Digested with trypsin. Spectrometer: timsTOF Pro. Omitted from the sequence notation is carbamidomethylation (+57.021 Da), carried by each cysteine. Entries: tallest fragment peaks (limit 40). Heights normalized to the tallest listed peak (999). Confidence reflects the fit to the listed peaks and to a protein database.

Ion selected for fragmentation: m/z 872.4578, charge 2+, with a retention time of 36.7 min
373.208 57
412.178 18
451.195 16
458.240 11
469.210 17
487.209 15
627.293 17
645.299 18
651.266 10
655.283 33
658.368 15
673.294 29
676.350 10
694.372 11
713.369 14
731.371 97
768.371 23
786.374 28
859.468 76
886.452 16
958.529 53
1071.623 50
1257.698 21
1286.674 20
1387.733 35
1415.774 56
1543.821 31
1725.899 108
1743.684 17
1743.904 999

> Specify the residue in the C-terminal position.
Lysine, written K.

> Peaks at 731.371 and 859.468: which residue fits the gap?
Observed 128.097, residue mass 128.095, matched to lysine (K).

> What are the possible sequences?
EAGATGWIVKPFNPEK
ID confidence: very strong, 99%

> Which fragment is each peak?
373.208 y3 | 412.178 b5-H2O | 458.240 internal-TGWI | 469.210 b6-H2O | 487.209 b6 | 645.299 a7 | 655.283 b7-H2O | 673.294 b7 | 713.369 y6-H2O | 731.371 y6 | 768.371 b8-H2O | 786.374 b8 | 859.468 y7 | 958.529 y8 | 1071.623 y9 | 1257.698 y10 | 1415.774 y12 | 1543.821 y14 | 1743.904 precursor